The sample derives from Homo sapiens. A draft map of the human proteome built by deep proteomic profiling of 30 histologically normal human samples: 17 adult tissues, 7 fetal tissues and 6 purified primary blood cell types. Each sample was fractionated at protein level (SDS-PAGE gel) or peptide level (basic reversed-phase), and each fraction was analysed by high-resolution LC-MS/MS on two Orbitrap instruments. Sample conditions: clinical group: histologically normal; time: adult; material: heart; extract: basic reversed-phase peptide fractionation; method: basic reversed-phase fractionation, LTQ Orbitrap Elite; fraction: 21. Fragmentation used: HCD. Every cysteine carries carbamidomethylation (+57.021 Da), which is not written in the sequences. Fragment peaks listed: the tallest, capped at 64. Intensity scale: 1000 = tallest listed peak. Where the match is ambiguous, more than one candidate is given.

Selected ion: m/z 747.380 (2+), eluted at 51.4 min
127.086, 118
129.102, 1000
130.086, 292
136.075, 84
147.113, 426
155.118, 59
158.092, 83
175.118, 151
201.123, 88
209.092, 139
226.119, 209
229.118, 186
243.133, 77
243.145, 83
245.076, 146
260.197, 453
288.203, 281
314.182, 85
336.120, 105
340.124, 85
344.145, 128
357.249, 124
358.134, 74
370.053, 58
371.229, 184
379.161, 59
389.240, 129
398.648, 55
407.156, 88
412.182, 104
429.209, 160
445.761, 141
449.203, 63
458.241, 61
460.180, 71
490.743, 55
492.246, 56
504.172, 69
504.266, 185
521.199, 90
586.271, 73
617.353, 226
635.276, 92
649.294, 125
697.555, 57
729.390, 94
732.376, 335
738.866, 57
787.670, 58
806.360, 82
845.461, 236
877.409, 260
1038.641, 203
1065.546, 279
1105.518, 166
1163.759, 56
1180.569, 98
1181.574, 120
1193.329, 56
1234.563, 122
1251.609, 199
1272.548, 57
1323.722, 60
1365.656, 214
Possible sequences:
1. KNADGYIDLDELK - 0.99
Modifications: none
Bond coverage: 11 of 12
Organism: Homo sapiens
Precursor neutral mass: 1492.745 Da
Residues whose order the peaks leave open: G5-Y6
Peak assignments: 129.102 -> y1-H2O, 260.197 -> y2, 147.113 -> y1, 732.376 -> y6, 130.086 -> y1-NH3, 1065.546 -> y9, 877.409 -> b8, 845.461 -> y7, 617.353 -> y5, 1365.656 -> y12, 226.119 -> b2-NH3, 1251.609 -> y11, 229.118 -> int(ID), 504.266 -> y4, 371.229 -> y3-H2O, 1105.518 -> b10, 429.209 -> b4, 245.076 -> int(DE), 389.240 -> y3, 344.145 -> int(DLD), 649.294 -> b6, 1234.563 -> b11, 1181.574 -> y10 M+1, 336.120 -> int(DGY), 412.182 -> b4-NH3, 1180.569 -> y10, 407.156 -> int(ADGY), 201.123 -> int(ID-CO), 314.182 -> b3, 136.075 -> Imm-Y, 243.145 -> b2, 243.133 -> int(EL), 358.134 -> int(NADG), 449.203 -> int(DGYI), 738.866 -> prec-NH3(2+)